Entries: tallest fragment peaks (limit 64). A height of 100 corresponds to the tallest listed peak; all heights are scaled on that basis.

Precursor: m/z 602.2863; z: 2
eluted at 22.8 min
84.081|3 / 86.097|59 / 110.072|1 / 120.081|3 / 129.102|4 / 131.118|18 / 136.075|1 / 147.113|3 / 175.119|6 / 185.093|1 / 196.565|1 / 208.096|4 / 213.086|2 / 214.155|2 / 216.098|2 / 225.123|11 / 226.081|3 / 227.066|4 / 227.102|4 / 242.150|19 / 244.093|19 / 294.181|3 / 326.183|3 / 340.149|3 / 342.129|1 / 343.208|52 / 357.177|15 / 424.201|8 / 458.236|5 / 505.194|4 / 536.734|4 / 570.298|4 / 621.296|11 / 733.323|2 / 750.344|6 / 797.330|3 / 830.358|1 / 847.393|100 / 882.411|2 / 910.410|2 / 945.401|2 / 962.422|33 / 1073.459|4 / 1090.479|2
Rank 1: IQDPEYDPAR (secure, 99%)
Theoretical neutral mass: 1202.5568 Da
Precursor error: +1.1 ppm
Cleavages seen: 8 of 9
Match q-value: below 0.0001
Taxon: Sordaria macrospora
Stretches of unproven order: P8-A9
Explained peaks: {"86.097": "immonium L/I", "136.075": "immonium Y", "175.119": "y(1)", "185.093": "internal DP-CO", "213.086": "internal DP", "214.155": "a(2)", "216.098": "internal QD-CO", "225.123": "b(2)-NH3", "227.102": "internal PE", "242.150": "b(2)", "244.093": "internal QD", "326.183": "y(3)-NH3", "340.149": "b(3)-NH3", "342.129": "internal DPE", "343.208": "y(3)", "357.177": "b(3)", "424.201": "y(7)^2+", "458.236": "y(4)", "505.194": "internal DPEY", "536.734": "y(9)-H2O^2+", "621.296": "y(5)", "750.344": "y(6)", "847.393": "y(7)", "945.401": "y(8)-NH3", "962.422": "y(8)", "1073.459": "y(9)-NH3", "1090.479": "y(9)"}

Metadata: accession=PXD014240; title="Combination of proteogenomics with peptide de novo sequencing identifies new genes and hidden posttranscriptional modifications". The sample under study is from Sordaria macrospora. Recorded for this sample: strain: R19027 (wild type); genotype: wild type; genome: PRJNA391581; material: mycelium; time: 7 days; medium: BMM liquid medium; method: trypsin digestion, pH 8. Proteins were cut into peptides with trypsin.